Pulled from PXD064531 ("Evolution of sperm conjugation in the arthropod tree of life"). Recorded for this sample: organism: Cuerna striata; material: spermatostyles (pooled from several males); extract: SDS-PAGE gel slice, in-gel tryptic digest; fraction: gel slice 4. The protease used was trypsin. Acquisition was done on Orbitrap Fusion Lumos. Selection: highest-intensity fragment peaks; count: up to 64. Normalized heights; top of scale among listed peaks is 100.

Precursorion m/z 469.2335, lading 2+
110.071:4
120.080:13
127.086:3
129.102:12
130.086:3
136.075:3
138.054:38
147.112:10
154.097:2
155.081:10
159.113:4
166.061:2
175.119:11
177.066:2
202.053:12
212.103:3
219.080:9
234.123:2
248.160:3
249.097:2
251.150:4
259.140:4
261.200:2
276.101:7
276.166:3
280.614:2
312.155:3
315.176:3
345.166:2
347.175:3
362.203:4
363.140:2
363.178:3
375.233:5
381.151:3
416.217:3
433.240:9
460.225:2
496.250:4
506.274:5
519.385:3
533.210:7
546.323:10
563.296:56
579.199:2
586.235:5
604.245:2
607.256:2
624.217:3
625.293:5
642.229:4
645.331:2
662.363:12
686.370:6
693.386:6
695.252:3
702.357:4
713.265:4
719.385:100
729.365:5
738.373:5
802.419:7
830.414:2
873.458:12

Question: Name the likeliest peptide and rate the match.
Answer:
* AM[Oxidation]GVGMVTR | high

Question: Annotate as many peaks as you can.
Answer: {"y(1)": 175.119, "y(2)": 276.166, "y(3)": 375.233, "y(4)": 506.274, "y(5)": 563.296, "y(6)": 662.363, "y(7)": 719.385, "b(2)": 219.080, "b(3)": 276.101, "y(2)-17": 259.140, "y(6)-17": 645.331, "y(7)-17": 702.357, "y(8)-64": 802.419, "b(2)-64": 155.081, "b(3)-64": 212.103, "p-18^2": 460.225}
Apparently also in the isolation window: EHNM[Oxidation]NAFLANTK/3 at m/z 469.22, with y(1) 147.112, y(2) 248.160, y(3) 362.203, b(3) 381.151, y(4) 433.240, y(5) 546.323, b(5) 642.229, y(6) 693.386, b(6) 713.265